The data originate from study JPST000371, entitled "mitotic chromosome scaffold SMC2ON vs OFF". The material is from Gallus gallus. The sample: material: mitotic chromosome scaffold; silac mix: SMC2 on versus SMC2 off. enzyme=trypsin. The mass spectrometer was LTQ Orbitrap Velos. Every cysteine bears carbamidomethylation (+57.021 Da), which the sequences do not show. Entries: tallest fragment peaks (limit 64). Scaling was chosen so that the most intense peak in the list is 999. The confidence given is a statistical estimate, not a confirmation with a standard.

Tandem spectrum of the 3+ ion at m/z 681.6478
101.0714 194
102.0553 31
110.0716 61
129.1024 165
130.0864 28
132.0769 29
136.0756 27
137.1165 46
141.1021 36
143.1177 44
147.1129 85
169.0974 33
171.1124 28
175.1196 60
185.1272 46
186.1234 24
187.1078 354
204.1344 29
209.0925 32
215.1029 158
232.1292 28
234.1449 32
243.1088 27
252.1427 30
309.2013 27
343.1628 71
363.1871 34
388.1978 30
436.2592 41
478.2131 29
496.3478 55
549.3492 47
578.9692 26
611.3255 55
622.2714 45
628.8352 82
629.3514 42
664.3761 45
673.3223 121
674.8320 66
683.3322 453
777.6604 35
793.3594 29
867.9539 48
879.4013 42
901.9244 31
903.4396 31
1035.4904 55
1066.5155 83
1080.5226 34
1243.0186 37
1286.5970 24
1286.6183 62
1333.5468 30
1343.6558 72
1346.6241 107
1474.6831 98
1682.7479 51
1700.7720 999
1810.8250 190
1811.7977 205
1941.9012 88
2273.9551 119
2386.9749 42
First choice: DVQPESQSHGVSSQVDESK - 0.99
Modified residues: none; Theoretical neutral mass: 2041.9189 Da; Error: +1.3 ppm; Matched intensity: 54%; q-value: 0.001; Species: Gallus gallus; Precursor neutral mass: 2041.922 Da; Order not fixed by the main ion series: D1-V2, P4-E5, S6-H9, G10-V11, S12-V15
Identified fragments: [(101.07, "imm. Q"), (102.06, "imm. E"), (110.07, "imm. H"), (129.10, "y1-H2O+"), (130.09, "y1-NH3+"), (147.11, "y1+"), (187.11, "a2+"), (215.10, "b2+"), (234.14, "y2+"), (343.16, "b3+"), (363.19, "y3+"), (478.21, "y4+"), (793.36, "y15-H2O++"), (879.40, "y8+"), (1035.49, "y10+"), (1474.68, "y14+"), (1682.75, "y16-H2O+"), (1700.77, "y16+"), (1810.83, "y17-H2O+"), (1811.80, "y17-NH3+")]